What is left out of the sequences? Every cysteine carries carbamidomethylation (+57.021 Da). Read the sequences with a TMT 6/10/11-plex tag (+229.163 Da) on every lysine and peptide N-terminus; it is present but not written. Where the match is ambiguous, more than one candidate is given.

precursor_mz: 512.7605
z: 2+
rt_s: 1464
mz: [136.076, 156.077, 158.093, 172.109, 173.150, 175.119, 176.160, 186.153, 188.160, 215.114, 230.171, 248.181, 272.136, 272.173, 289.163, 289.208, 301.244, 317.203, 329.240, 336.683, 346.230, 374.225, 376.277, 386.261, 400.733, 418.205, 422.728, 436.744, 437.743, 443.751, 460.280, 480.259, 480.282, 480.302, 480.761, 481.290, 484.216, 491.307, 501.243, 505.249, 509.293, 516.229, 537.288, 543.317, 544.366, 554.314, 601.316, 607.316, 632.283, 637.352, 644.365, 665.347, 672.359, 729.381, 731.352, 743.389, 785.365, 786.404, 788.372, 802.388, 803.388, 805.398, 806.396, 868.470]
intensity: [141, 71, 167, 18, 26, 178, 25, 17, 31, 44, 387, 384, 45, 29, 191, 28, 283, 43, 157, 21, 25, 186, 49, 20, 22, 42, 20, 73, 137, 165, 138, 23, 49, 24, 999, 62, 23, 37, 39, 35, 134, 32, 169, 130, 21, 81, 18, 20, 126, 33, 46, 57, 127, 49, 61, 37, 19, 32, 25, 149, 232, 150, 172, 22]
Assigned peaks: 175.119 [y1], 289.163 [y3], 418.205 [y4], 329.240 [b1], 460.280 [b2], 607.316 [b3], 158.093 [y1-17], 215.114 [y2-17], 272.136 [y3-17], 501.243 [y5-64], 632.283 [y6-64], 543.317 [b3-64], 672.359 [b4-64], 729.381 [b5-64], 786.404 [b6-64], 301.244 [a1], 480.761 [precursor-64^2], 230.171 [whole tag]
Putative peptide: VMM(ox)EGGR (probable, 95%)
Modifications: oxidation on M3 | Chemical formula: C38[13C]4H74N11[15N]O13S2 | Precursor mass error: +2.0 ppm | Share of listed intensity explained: 49% | Cleavages seen: 5 of 6 | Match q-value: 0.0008 | Measured neutral mass: 1023.506 Da | Order taken from the database: none

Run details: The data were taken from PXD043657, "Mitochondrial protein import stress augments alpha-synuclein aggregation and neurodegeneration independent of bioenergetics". Species sampled: Mus musculus. Recorded for this sample: material: spinal cord, Triton X-100 insoluble fraction; extract: 0.5% Triton X-100 insoluble fraction. The protease here was trypsin. For these measurements the instrument was Orbitrap Fusion Lumos.